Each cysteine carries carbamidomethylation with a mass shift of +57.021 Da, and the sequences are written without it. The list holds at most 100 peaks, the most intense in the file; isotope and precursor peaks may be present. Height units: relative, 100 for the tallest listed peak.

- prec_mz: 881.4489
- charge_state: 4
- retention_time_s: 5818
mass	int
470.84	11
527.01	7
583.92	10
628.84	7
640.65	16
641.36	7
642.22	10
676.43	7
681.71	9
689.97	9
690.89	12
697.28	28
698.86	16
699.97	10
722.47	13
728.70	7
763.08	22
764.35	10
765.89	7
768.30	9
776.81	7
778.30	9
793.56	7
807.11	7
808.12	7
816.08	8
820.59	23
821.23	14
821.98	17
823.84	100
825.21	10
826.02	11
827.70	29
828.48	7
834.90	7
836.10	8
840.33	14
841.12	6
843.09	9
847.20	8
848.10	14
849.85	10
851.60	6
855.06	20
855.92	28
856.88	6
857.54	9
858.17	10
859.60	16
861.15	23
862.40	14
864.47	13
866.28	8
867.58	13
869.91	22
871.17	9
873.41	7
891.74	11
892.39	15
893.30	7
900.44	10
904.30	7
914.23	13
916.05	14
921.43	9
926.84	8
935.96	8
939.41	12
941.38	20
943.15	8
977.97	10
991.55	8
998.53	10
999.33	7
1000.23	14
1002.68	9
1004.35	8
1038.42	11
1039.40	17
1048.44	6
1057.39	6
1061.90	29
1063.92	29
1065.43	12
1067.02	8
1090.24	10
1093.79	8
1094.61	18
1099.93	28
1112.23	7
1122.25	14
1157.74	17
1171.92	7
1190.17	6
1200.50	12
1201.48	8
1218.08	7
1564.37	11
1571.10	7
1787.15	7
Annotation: 527.01 y10++ | 763.08 y14++ | 768.30 y7-NH3 | 823.84 y22+++ | 827.70 y15++ | 871.17 b16++ | 892.39 y16++ | 900.44 y24+++ | 921.43 y9-H2O | 935.96 b17++ | 939.41 y9 | 941.38 y17++ | 1000.23 b18++ | 1004.35 y27+++ | 1063.92 y19++ | 1065.43 b19++ | 1122.25 b20++
Matches:
1. LNIGDLQATKETIEDVEEMLNNLPGVTSVHSR (99%)
Modified residues: none; Chemical formula: C149H248N42O54S; Calculated monoisotopic mass: 3521.7672 Da; Precursor mass error: -0.2 ppm; Bonds covered: 12 of 31; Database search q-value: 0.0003; Neutral mass: 3521.766 Da; Stretches of unproven order: L1-D5, L6-A8, T9-K10, E11-I13, E14-D15, P24-R32

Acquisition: Proteins were proteolysed with trypsin. The fragments were produced by CID. Fragment masses are of low resolution, good to about 0.5 m/z.